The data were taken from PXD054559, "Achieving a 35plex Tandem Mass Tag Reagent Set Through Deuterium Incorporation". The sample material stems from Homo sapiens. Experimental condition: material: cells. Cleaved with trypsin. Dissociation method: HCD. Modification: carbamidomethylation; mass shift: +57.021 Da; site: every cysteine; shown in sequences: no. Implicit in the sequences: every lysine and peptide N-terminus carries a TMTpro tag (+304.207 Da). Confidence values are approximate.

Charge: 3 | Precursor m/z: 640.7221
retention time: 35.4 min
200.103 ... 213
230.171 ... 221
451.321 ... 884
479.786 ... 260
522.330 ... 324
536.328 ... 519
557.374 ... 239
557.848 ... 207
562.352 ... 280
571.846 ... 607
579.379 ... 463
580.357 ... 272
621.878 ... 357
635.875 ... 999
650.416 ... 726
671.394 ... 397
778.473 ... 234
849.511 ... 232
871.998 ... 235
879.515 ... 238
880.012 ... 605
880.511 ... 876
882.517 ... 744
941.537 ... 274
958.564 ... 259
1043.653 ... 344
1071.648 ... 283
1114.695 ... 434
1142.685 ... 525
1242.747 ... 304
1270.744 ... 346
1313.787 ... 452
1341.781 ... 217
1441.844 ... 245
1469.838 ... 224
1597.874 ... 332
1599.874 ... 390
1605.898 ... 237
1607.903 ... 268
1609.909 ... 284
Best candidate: LRPESALAQAQK - 99%
Formula: C72[13C]14H148N20[15N]4O24; Mass error: -0.2 ppm; Share of listed intensity explained: 64%; From protein: Mitochondrial import receptor subunit TOM70 (TOMM70, O94826); Taxon: Homo sapiens; Measured neutral mass: 1919.144 Da; Residues the ladder does not order: L1-A6
Peak assignments:
m/z 451.321: y1
m/z 579.379: y2
m/z 650.416: y3
m/z 778.473: y4
m/z 849.511: y5
m/z 958.564: b6
m/z 479.786: b6++
m/z 1071.648: b7
m/z 536.328: b7++
m/z 1142.685: b8
m/z 571.846: b8++
m/z 1270.744: b9
m/z 635.875: b9++
m/z 1341.781: b10
m/z 671.394: b10++
m/z 1469.838: b11
m/z 562.352: y2-NH3
m/z 557.374: b2-NH3
m/z 941.537: b6-NH3
m/z 1043.653: a7
m/z 1114.695: a8
m/z 1242.747: a9
m/z 1313.787: a10
m/z 1441.844: a11
m/z 200.103: internal AQ